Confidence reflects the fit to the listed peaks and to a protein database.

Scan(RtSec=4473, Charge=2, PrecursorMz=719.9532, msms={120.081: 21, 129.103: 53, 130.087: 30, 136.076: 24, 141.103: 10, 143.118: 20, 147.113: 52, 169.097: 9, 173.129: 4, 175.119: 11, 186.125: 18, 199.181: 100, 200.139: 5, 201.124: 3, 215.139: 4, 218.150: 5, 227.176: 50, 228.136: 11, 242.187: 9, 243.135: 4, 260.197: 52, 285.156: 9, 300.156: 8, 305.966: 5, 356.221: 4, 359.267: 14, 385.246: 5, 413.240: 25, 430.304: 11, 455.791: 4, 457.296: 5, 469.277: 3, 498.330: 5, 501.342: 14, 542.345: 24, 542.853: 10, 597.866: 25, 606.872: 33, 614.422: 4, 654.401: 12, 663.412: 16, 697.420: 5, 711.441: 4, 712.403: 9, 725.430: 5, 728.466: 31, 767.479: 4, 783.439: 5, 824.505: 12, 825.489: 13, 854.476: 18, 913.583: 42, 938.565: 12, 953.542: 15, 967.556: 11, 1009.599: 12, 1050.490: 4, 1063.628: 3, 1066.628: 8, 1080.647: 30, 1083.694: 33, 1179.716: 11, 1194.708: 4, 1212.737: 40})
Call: IIEGIK(cam)NIAAVLK (prob. 90%)
Molecular formula: C66H119N17O18 | Calculated mass: 1437.8919 Da | Matched intensity: 76% | Bond coverage: 12 of 12 | Residues the ladder does not order: none
Fragment assignments: 129.103 [y1-H2O], 130.087 [y1-NH3], 147.113 [y1], 199.181 [a2], 200.139 [internal NI-CO], 215.139 [internal IE-CO], 227.176 [b2], 228.136 [internal NI], 242.187 [y2-H2O], 243.135 [internal IE], 260.197 [y2], 300.156 [internal IEG], 356.221 [b3], 359.267 [y3], 385.246 [a4], 413.240 [b4], 430.304 [y4], 457.296 [y8 2+], 501.342 [y5], 542.345 [y10 2+], 597.866 [y11-H2O 2+], 606.872 [y11 2+], 614.422 [y6], 654.401 [y12-H2O 2+], 663.412 [y12 2+], 711.441 [b6], 728.466 [y7], 825.489 [b7], 913.583 [y8], 938.565 [b8], 1009.599 [b9], 1063.628 [b10-NH3], 1080.647 [b10], 1083.694 [y10], 1179.716 [b11], 1194.708 [y11-H2O], 1212.737 [y11]

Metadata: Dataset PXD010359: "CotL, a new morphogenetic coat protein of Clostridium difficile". organism=Clostridioides difficile 630. Recorded for this sample: strain: 630; material: spores; extract: total spore proteins, urea 8 M. Proteins were digested with trypsin. The measurements used Q Exactive HF as the mass spectrometer and HCD for fragmentation.